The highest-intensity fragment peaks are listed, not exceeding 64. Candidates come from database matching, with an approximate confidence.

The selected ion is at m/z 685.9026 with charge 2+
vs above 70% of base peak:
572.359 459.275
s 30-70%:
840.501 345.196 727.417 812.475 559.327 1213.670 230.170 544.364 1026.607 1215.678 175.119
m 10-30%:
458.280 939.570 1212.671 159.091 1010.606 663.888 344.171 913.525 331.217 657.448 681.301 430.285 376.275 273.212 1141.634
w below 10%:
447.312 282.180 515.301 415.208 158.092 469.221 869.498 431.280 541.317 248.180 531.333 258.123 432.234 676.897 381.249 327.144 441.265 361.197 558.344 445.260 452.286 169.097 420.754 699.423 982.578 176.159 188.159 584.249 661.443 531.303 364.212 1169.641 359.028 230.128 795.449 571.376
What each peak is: 840.501 is b6, 345.196 is b1, 727.417 is b5, 812.475 is y7, 559.327 is b3, 230.170 is whole tag, 1026.607 is y9, 175.119 is y1, 458.280 is b2, 939.570 is b7, 159.091 is immonium W, 1010.606 is b8, 344.171 is y2-NH3, 913.525 is y8, 430.285 is a2, 282.180 is internal PAL, 415.208 is y3-NH3, 158.092 is y1-NH3, 541.317 is b3-H2O, 531.333 is a3, 258.123 is internal AW, 432.234 is y3, 676.897 is prec-H2O++, 381.249 is internal PALV, 361.197 is y2, 452.286 is internal PALVA, 169.097 is internal PA, 699.423 is a5, 531.303 is y4, 230.128 is internal AW-CO, 795.449 is y7-NH3
Rank 1: (tmt)-DLTPALVAWR
Confidence: 99%
Runners-up: -
Mods: a TMT 6/10/11-plex tag on the N-terminus | Elemental formula: C61[13C]4H104N15[15N]O16 | Monoisotopic mass: 1369.7921 Da | Mass error: -1.0 ppm | Cleavages seen: 8 of 9 | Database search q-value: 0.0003 | Measured neutral mass: 1369.791 Da | Residues the ladder does not order: P4-A5

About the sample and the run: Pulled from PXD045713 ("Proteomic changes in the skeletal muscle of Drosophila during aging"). Source organism: Drosophila melanogaster. Sample conditions: run type: fraction series; strain: w1118; material: thorax (skeletal muscle), male; mixed conditions: age 1 week and 8 weeks; fraction: 3. Digestion was done with trypsin. The instrument was Orbitrap Fusion, and the fragmentation method was HCD.